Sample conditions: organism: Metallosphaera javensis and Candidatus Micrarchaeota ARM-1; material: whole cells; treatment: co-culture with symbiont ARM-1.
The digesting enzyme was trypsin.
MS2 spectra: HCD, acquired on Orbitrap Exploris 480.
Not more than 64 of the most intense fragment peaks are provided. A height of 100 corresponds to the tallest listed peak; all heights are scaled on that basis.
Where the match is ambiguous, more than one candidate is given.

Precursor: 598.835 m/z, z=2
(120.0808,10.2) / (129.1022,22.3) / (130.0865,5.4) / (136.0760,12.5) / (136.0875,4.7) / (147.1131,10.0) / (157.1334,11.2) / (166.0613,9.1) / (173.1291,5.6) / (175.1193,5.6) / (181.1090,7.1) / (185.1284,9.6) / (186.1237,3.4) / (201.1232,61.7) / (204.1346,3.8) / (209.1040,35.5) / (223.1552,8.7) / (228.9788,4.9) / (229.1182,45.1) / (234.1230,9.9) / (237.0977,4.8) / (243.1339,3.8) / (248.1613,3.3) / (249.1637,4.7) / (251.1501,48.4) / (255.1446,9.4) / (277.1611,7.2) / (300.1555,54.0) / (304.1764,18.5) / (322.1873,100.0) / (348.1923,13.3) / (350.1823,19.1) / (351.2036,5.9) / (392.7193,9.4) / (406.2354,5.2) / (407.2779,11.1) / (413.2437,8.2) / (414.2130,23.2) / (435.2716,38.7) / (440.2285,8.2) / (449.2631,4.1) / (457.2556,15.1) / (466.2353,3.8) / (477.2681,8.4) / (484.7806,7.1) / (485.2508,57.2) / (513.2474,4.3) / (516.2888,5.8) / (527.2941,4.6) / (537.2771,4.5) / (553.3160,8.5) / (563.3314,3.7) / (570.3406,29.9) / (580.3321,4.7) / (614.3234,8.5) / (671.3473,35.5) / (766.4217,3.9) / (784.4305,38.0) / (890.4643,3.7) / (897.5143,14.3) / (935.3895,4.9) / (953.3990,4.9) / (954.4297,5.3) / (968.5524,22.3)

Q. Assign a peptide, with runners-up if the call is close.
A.
1. DIAIIGHASATK, 0.99

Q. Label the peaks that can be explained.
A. y1 147.1131 | y2 248.1613 | y5 477.2681 | y6 614.3234 | y7 671.3473 | y8 784.4305 | y8^2+ 392.7193 | y9 897.5143 | y9^2+ 449.2631 | y10 968.5524 | y10^2+ 484.7806 | b2 229.1182 | b3 300.1555 | b4 413.2437 | y1-H2O 129.1022 | y1-NH3 130.0865 | y8-H2O 766.4217 | a2 201.1232

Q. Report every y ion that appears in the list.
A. y1, y2, y5, y6, y7, y8, y9 and y10.